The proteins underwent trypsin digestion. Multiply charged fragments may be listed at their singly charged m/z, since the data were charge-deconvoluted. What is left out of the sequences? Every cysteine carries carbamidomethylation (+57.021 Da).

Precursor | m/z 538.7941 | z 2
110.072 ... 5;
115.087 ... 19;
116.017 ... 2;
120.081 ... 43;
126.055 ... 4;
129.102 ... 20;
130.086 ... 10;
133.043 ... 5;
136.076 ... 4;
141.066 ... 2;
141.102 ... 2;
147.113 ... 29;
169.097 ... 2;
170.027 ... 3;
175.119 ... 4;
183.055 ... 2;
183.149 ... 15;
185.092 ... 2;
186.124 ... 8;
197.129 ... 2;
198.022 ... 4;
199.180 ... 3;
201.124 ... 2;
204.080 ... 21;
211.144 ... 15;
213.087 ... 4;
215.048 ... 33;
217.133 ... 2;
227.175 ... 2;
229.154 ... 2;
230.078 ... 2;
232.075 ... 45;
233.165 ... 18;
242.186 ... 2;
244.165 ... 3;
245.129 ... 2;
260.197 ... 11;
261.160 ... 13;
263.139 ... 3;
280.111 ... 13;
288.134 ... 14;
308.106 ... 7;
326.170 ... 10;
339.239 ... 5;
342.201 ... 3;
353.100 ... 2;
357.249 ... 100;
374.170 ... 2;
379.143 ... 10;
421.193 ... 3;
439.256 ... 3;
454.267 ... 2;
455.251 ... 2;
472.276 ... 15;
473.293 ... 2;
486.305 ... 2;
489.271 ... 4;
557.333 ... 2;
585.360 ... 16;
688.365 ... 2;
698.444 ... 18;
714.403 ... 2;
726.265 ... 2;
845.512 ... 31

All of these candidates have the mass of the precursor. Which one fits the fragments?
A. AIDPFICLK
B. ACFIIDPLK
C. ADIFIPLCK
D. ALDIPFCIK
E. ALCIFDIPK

Selected: B, ACFIIDPLK. b and y ion matches: 2 for A, 9 for B, 1 for C, 2 for D and 4 for E.

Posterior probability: 0.99
Explained peaks: y1 at 147.113, y2 at 260.197, y3 at 357.249, y4 at 472.276, y5 at 585.360, y6 at 698.444, y7 at 845.512, b2 at 232.075, b3 at 379.143, y1-H2O at 129.102, y1-NH3 at 130.086, y2-H2O at 242.186, y3-H2O at 339.239, y4-H2O at 454.267, y4-NH3 at 455.251, a2 at 204.080, PL-CO internal at 183.149, DP-CO internal at 185.092, II-CO internal at 199.180, PL internal at 211.144, DP internal at 213.087, II internal at 227.175, FI-CO internal at 233.165, FI internal at 261.160, CF-CO internal at 280.111, CF internal at 308.106, IDP internal at 326.170, IID internal at 342.201, CFI internal at 421.193, IIDP internal at 439.256, FIID internal at 489.271, imm(F) at 120.081, imm(C(cam)) at 133.043